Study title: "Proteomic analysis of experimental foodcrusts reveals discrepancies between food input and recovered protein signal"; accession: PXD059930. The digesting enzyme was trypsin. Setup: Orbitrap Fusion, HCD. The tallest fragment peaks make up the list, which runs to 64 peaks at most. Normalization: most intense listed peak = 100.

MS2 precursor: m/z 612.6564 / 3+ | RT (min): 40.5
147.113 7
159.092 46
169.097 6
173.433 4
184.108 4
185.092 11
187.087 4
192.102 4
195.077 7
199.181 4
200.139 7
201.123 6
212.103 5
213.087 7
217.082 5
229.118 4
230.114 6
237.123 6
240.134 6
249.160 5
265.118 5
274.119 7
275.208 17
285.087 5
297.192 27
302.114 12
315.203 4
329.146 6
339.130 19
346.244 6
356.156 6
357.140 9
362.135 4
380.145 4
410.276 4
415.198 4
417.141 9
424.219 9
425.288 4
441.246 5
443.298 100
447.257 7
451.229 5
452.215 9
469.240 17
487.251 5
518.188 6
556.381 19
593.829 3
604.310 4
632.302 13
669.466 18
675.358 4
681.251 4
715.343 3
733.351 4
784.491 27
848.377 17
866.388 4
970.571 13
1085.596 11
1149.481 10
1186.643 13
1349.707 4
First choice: QTGSLYTDWDLLPAKK - 0.99
Molecular formula: C84H130N20O26; Precursor mass error: +0.5 ppm; Cleavages seen: 12 of 15; Taxon: Beta vulgaris; Stretches of unproven order: Q1-T2, G3-L5
Annotation: y1 at 147.113; immonium W at 159.092; internal PA at 169.097; internal AK at 200.139; internal SL at 201.123; b2-H2O at 212.103; b2-NH3 at 213.087; internal TD at 217.082; internal DL at 229.118; b2 at 230.114; internal YT-CO at 237.123; internal YT at 265.118; internal DW-CO at 274.119; y2 at 275.208; internal PAK at 297.192; internal DW at 302.114; y3 at 346.244; b4-H2O at 356.156; b4-NH3 at 357.140; internal YTD-H2O at 362.135; internal YTD at 380.145; internal LPAK at 410.276; internal WDL at 415.198; internal DWD at 417.141; y4-H2O at 425.288; y4 at 443.298; b5-H2O at 469.240; b5 at 487.251; internal TDWD at 518.188; y5 at 556.381; y10²⁺ at 593.829; b6-H2O at 632.302; y6 at 669.466; y11²⁺ at 675.358; b7-H2O at 733.351; y7 at 784.491; b8-H2O at 848.377; b8 at 866.388; y8 at 970.571; y9 at 1085.596; b10-H2O at 1149.481; y10 at 1186.643; y11 at 1349.707